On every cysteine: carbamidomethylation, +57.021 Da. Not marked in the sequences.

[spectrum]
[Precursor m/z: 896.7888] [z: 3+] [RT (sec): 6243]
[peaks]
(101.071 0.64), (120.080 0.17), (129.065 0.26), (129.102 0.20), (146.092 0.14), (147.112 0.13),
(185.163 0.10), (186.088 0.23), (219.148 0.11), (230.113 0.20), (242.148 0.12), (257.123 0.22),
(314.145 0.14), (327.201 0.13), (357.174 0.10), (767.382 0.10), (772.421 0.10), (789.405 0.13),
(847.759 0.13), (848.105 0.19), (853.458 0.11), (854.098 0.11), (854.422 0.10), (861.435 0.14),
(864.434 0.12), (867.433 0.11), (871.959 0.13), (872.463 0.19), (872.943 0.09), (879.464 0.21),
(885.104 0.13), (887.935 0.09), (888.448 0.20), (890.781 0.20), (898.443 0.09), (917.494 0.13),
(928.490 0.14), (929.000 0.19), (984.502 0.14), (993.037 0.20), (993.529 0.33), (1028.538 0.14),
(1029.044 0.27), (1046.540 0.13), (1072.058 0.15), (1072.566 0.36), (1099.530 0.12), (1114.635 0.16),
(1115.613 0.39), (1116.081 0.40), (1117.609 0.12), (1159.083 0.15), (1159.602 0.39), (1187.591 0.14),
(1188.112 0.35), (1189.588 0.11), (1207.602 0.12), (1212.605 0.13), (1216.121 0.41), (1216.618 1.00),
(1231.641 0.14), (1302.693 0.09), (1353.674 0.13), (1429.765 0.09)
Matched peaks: no ion series assigned
Putative IDs: unknown

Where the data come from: The proteins were cleaved with trypsin. The fragmentation method was HCD, and the measurements were made on Orbitrap Exploris 480.